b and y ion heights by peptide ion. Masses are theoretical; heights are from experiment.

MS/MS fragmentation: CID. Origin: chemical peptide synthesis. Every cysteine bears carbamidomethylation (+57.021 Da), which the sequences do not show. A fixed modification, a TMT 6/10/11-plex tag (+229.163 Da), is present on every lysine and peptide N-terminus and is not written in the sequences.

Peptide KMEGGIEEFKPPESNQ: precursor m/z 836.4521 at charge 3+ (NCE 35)
424.2592	2	b3++
481.2807	2	b5++
537.8228	2	b6++
574.2467	2	y5
587.4281	1	b1
588.3165	1	y8++
602.3440	8	b7++
652.8378	3	y9++
666.8653	9	b8++
671.2995	38	y6
717.3591	2	y10++
740.3995	8	b9++
773.9012	1	y11++
847.5112	1	b3
919.0284	100	b10++
967.5549	2	b11++
1028.5574	4	y7
1074.6382	2	b6
1080.6025	3	b13++
1124.1185	1	b14++
1175.6259	7	y8
1181.1400	4	b15++
1203.6808	1	b7
1304.6685	1	y9
1479.7917	1	b9

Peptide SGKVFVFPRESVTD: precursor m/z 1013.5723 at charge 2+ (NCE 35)
317.2022	2	b1
374.2237	1	b2
475.7325	4	y8++
598.8010	7	y10++
612.3813	27	b7++
648.3351	1	y11++
660.9077	3	b8++
706.3366	5	y6
731.4816	48	b3
738.9582	33	b9++
803.3893	100	y7
826.9641	8	y12++
830.5500	44	b4
846.9955	26	b11++
855.4749	29	y13++
896.5297	56	b12++
947.0535	61	b13++
950.4578	68	y8
977.6184	62	b5
1049.5262	31	y9
1076.6869	85	b6
1196.5946	57	y10
1223.7552	75	b7
1295.6631	26	y11
1320.8080	1	b8
1652.9209	2	y12
1692.9838	3	b11
1709.9424	10	y13

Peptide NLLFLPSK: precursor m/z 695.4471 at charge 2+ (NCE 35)
344.2131	20	b1
376.2757	12	y1
457.2972	32	b2
463.3078	4	y2
560.3605	100	y3
570.3813	49	b3
673.4446	35	y4
717.4497	51	b4
820.5130	41	y5
830.5338	57	b5
933.5970	23	y6
1014.6185	1	b7
1046.6812	7	y7

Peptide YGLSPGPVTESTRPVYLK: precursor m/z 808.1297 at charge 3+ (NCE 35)
376.2757	67	y1
393.2336	14	b1
424.7758	2	y5++
450.2550	27	b2
489.3598	16	y2
553.3502	7	y7++
563.3391	43	b3
596.8662	40	y8++
650.3711	81	b4
652.4232	25	y3
661.3875	4	y9++
711.9113	10	y10++
747.4238	25	b5
751.4915	9	y4
761.4456	9	y11++
787.9224	43	b13++
809.9719	1	y12++
838.4827	22	y13++
848.5443	75	y5
885.9830	14	b15++
887.0090	100	y14++
930.5250	47	y15++
967.5147	12	b16++
987.0671	15	y16++
1000.5665	14	b8
1004.6454	2	y6
1015.5778	91	y17++
1024.0568	16	b17++
1101.6141	19	b9
1105.6931	2	y7
1192.7251	4	y8
1230.6567	22	b10
1317.6888	2	b11
1418.7365	1	b12
1422.8154	4	y10
1521.8838	1	y11
1618.9365	4	y12
1675.9580	1	y13
1773.0107	5	y14

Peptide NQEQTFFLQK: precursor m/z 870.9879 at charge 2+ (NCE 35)
344.2131	35	b1
376.2757	79	y1
472.2717	44	b2
504.3343	69	y2
601.3143	93	b3
617.4184	78	y3
729.3729	64	b4
764.4868	100	y4
830.4205	65	b5
911.5552	73	y5
977.4890	79	b6
1012.6029	74	y6
1124.5574	100	b7
1140.6615	73	y7
1237.6415	70	b8
1269.7041	41	y8
1365.7001	54	b9
1397.7626	27	y9